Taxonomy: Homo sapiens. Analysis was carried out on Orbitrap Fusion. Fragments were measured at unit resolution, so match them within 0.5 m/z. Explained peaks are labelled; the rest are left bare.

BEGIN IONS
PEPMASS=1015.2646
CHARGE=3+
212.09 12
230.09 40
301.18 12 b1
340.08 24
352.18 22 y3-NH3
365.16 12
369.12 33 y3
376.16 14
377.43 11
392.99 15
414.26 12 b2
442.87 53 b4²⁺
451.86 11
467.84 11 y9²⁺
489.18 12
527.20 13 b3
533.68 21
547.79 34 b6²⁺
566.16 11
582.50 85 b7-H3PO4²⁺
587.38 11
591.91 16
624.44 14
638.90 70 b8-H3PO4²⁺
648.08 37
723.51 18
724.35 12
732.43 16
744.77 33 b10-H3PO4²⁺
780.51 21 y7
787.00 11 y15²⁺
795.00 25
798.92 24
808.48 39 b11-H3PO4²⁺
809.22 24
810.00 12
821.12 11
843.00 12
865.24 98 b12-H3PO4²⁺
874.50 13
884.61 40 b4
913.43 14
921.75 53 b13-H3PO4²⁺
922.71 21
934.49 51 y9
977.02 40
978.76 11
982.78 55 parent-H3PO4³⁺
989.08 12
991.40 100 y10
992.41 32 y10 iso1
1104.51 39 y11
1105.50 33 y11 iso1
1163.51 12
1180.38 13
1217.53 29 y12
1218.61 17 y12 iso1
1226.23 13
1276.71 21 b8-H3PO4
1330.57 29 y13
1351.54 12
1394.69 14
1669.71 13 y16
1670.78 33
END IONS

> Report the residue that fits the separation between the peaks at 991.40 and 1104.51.
Gap: 113.11 | Match: leucine or isoleucine (L/I) | Residue mass: 113.08

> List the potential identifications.
1. (tmt)-ALLK(tmt)PLS(ph)IPNQLLLGPGPSNLPPR: confident

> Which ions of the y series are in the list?
y3, y7, y9, y10, y11, y12, y13, y15 and y16.